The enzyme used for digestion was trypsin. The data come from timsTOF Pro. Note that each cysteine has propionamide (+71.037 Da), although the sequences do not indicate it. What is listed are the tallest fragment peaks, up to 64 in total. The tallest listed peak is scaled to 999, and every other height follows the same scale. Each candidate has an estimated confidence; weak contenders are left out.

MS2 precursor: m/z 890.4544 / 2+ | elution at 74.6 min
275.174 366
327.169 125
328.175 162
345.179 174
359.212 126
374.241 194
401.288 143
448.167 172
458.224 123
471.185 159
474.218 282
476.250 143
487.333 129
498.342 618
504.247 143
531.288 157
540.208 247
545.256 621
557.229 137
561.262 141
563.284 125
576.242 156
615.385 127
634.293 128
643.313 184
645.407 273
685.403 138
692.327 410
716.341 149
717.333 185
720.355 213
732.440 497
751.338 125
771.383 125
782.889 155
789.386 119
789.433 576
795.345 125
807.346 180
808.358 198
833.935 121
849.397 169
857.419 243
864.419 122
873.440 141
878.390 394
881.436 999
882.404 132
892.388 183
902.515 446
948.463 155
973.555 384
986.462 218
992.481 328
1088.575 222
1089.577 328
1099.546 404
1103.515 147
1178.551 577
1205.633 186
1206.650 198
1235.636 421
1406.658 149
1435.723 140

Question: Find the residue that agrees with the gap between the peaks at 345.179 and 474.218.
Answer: The spacing comes out at 129.039. That corresponds to glutamate (E), residue mass 129.043.

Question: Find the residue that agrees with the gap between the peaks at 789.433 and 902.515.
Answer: A difference of 113.082 is observed; it matches leucine or isoleucine (L/I), residue mass 113.084.

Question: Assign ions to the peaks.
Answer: {"y3 +AGK": 275.174, "y4 +V": 374.241, "y5 +L": 487.333, "y6 +Q": 615.385, "y7 +C": 789.433, "y8 +I": 902.515, "y9 +A": 973.555, "y10 +D": 1088.575, "y11 +F": 1235.636, "y13 +EA": 1435.723, "y14(2+) +E": 782.889, "b3 +SKE": 345.179, "b4 +E": 474.218, "b5 +A": 545.256, "b6 +F": 692.327, "b7 +D": 807.346, "b8 +A": 878.390, "b12": 1406.658, "b3-18": 327.169, "parent-18(2+)": 881.436, "internal KEEA": 458.224}

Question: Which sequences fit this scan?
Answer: SKEEAFDAICQLVAGK
Probability correct: 0.99